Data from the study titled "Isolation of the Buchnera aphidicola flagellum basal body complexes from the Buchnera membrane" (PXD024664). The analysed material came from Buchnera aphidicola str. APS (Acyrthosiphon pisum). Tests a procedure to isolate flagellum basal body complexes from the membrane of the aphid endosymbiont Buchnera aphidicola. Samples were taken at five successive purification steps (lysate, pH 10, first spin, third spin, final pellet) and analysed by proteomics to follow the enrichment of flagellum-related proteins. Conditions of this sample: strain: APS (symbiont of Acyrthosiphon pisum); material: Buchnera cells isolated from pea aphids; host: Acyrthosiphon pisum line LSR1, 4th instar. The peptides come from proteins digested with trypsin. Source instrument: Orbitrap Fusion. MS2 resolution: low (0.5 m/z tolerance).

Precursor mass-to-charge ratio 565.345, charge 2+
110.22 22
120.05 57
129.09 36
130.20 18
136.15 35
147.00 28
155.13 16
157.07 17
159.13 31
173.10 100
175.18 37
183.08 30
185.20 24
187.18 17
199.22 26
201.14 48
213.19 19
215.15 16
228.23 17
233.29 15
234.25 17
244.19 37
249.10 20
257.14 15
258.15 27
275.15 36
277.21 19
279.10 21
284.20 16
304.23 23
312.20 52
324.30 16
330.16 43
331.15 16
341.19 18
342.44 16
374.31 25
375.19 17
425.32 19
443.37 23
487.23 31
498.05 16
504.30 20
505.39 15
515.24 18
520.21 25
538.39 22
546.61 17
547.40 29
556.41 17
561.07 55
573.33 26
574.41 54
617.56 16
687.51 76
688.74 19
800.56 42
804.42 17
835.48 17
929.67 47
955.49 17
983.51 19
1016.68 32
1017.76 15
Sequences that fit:
* LSEIISLVQK	confident, 99%
Mods: none | Elemental formula: C51H92N12O16 | Monoisotopic mass: 1128.6754 Da | Backbone bonds with an ion: 9 of 9 | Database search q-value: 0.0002 | Protein: Phosphopentomutase (deoB, P57607) | Position in protein: 329-338 | Precursor neutral mass: 1128.675 Da | Order not fixed by the main ion series: none
Fragment matches:
129.09 → y1-H2O
147.00 → y1
173.10 → a2
183.08 → b2-H2O
201.14 → b2
257.14 → y2-H2O
258.15 → y2-NH3
275.15 → y2
312.20 → b3-H2O
330.16 → b3
374.31 → y3
425.32 → b4-H2O
443.37 → b4
487.23 → y4
538.39 → b5-H2O
574.41 → y5
687.51 → y6
800.56 → y7
929.67 → y8
983.51 → b9
1016.68 → y9
1017.76 → y9 13C